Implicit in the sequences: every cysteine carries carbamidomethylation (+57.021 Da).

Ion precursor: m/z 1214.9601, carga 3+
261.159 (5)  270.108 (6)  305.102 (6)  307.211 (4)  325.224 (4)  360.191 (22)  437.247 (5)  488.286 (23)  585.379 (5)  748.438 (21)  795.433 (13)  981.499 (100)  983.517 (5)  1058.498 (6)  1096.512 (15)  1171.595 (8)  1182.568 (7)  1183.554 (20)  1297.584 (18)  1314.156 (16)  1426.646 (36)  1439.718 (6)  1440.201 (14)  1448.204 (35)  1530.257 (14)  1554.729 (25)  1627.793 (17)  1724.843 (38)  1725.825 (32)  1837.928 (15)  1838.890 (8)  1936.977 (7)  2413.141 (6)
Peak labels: 437.247 (y3); 795.433 (y7); 981.499 (y9); 1096.512 (y10); 1183.554 (y11); 1297.584 (y12); 1426.646 (y13); 1554.729 (y14); 1724.843 (y16); 1837.928 (y17); 1936.977 (y18); 1448.204 (y28^2); 1627.793 (y31^2); 261.159 (b2); 585.379 (b5); 748.438 (b6); 1439.718 (y28-NH3^2); 270.108 (internal-PGD); 325.224 (internal-KPV); 360.191 (internal-PVY); 488.286 (internal-KPVY)
Interpretation: FLKPVYPGDTLASTSEVIGLKENSN(deam)GETGTVYVR (confidence 90%)
Molecular formula: C162H256N40O55
Calculated mass: 3641.8465 Da
Backbone bonds with an ion: 15 of 33
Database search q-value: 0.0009
Observed mass: 3641.858 Da

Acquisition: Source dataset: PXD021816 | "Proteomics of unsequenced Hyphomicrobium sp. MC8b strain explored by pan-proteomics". Sample organism: Hyphomicrobium sp. MC8b. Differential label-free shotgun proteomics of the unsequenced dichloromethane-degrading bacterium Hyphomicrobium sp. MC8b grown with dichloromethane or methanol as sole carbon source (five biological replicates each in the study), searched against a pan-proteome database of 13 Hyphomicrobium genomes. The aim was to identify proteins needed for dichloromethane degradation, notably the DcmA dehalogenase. Sample details: strain: MC8b; material: cells; medium: mineral minimal medium; time: exponential phase; genome: PRJEB40967. The protein sample was treated with trypsin for digestion. The instrument was Q Exactive HF.